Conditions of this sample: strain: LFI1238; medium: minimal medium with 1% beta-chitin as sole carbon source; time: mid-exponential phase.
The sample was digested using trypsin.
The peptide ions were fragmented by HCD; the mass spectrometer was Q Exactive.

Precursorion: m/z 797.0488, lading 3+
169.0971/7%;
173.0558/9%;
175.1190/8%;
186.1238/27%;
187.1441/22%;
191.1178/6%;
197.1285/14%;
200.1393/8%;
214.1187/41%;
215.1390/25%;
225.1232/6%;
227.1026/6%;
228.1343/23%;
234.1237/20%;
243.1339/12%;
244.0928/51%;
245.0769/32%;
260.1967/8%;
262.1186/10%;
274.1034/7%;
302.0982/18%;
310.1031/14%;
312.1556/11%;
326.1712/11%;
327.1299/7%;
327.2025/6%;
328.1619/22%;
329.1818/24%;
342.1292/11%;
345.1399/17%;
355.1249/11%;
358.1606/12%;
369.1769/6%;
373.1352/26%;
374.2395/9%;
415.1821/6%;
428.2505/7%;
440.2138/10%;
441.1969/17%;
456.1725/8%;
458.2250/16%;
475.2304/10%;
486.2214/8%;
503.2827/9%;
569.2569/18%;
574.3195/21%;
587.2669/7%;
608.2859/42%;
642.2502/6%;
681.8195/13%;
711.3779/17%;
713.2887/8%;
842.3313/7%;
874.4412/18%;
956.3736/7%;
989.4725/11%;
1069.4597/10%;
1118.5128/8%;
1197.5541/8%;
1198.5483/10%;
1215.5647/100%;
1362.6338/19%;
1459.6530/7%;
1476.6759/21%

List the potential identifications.
AGDELTINVNFPEDYHAENLK - almost certain

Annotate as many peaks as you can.
260.1967 (y(2) +LK), 374.2395 (y(3) +N), 503.2827 (y(4) +E), 574.3195 (y(5) +A), 711.3779 (y(6) +H), 874.4412 (y(7) +Y), 989.4725 (y(8) +D), 1118.5128 (y(9) +E), 1215.5647 (y(10) +P), 608.2859 (y(10)²⁺), 1362.6338 (y(11) +F), 681.8195 (y(11)²⁺), 1476.6759 (y(12) +N), 244.0928 (b(3) +AGD), 373.1352 (b(4) +E), 486.2214 (b(5) +L), 587.2669 (b(6) +T), 1197.5541 (y(10)-H2O), 1198.5483 (y(10)-NH3), 1459.6530 (y(12)-NH3), 355.1249 (b(4)-H2O), 569.2569 (b(6)-H2O), 345.1399 (a(4)), 458.2250 (a(5)), 173.0558 (internal GD), 186.1238 (internal NV-CO), 187.1441 (internal LT-CO), 197.1285 (internal LT-H2O), 200.1393 (internal IN-CO), 214.1187 (internal NV), 215.1390 (internal LT), 225.1232 (internal EL-H2O), 227.1026 (internal PE), 228.1343 (internal IN), 234.1237 (internal NF-CO), 243.1339 (internal EL), 245.0769 (internal DE), 262.1186 (internal NF), 302.0982 (internal GDE), 327.2025 (internal INV), 328.1619 (internal NVN), 329.1818 (internal TIN), 342.1292 (internal PED), 358.1606 (internal DEL), 415.1821 (internal GDEL), 428.2505 (internal TINV), 475.2304 (internal NVNF), 642.2502 (internal PEDYH), 713.2887 (internal PEDYHA)

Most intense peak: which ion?
For m/z 1215.5647, the assignment is y(10): the last 10 residues (PEDYHAENLK), charge 1+.

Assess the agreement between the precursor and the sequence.
The deviation from the calculated m/z of 797.0484 is +0.5 ppm.